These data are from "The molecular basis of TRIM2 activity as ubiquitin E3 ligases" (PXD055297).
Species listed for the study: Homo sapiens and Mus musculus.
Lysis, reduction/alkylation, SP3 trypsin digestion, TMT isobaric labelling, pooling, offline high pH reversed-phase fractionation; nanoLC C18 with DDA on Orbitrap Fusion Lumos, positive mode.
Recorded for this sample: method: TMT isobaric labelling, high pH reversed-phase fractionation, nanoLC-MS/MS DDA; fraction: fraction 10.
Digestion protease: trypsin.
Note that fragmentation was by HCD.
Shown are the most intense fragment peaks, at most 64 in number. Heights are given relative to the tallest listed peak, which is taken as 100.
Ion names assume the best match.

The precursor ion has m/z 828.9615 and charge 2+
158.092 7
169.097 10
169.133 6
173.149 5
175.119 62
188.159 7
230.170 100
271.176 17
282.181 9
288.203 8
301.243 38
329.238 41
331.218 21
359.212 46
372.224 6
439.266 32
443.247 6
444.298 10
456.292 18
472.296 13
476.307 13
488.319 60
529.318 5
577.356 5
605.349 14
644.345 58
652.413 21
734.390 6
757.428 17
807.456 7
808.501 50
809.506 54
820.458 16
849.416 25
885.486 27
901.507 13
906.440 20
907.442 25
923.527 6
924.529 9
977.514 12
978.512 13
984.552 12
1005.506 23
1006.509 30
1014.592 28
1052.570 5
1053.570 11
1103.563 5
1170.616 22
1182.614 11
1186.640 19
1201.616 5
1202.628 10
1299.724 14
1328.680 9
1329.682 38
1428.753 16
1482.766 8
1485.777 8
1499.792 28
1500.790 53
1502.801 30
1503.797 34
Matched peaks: y1-NH3 158.092 | y1 175.119 | whole tag 230.170 | y2-NH3 271.176 | internal PAL 282.181 | y2 288.203 | a1 301.243 | b1 329.238 | y4-NH3 439.266 | y4 456.292 | b2 476.307 | a3 577.356 | b3 605.349 | y6 652.413 | b4 734.390 | y8 808.501 | b5 849.416 | b6 906.440 | y9 923.527 | a7 977.514 | a7 isotope 978.512 | b7 1005.506 | y10 1052.570 | b9 1201.616 | y12 1328.680
Hits:
1) [+229.1629]-VFEEDGVPVPALR (confidence 99%)
Modifications: a TMT 6/10/11-plex tag on the N-terminus
Calculated monoisotopic mass: 1655.9086 Da
Mass error: -0.1 ppm
Explained intensity: 41%
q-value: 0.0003
Protein match: Beta-adducin (Add2, Q9QYB8)
Position in protein: 408-420
Protein's organism: Mus musculus
Residues the ladder does not order: P8-V9, P10-A11